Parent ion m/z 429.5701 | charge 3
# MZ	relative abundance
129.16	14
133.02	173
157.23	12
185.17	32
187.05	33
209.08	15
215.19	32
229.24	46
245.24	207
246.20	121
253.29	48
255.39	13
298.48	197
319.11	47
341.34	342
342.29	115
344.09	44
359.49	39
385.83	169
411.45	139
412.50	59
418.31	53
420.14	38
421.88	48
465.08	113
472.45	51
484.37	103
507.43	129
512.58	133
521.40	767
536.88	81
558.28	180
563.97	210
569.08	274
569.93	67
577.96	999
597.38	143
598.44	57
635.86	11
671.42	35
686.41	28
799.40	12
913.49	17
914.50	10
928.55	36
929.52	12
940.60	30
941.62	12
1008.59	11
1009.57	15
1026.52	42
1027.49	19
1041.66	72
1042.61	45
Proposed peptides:
  TIDDLKNQILN - high
Modified residues: none
Formula: C55H95N15O20
Monoisotopic mass: 1285.6878 Da
Explained intensity: 60%
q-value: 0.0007
Source protein: Keratin, type I cytoskeletal 10 (KRT10, P13645)
Residues: 202-212
Protein's organism: Homo sapiens
Cleavage: one end was not made by the enzyme
Order not fixed by the main ion series: T1-I2, N7-Q8
Peak assignments:
133.02	y1+
187.05	a2+
215.19	b2+
229.24	y2-NH3+
341.34	y3-H2O+
421.88	y7++
465.08	b8++
512.58	b9-H2O++
521.40	b9++
536.88	y9++
558.28	b5+
569.08	b10-H2O++
577.96	b10++
686.41	b6+
928.55	b8+
929.52	b8+ iso1
940.60	y8-NH3+
941.62	y8-NH3+ iso1
1041.66	b9+
1042.61	b9+ iso1

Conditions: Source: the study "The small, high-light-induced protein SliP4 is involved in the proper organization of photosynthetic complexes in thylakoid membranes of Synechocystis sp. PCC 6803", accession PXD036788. Sample: Synechocystis sp. PCC 6803. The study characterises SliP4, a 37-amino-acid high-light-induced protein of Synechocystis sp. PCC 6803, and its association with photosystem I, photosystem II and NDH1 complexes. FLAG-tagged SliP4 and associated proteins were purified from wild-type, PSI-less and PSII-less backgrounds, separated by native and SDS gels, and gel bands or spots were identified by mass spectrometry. The protease used was trypsin. Note that the instrument was LTQ Orbitrap Velos. Fragment tolerance: 0.5 m/z.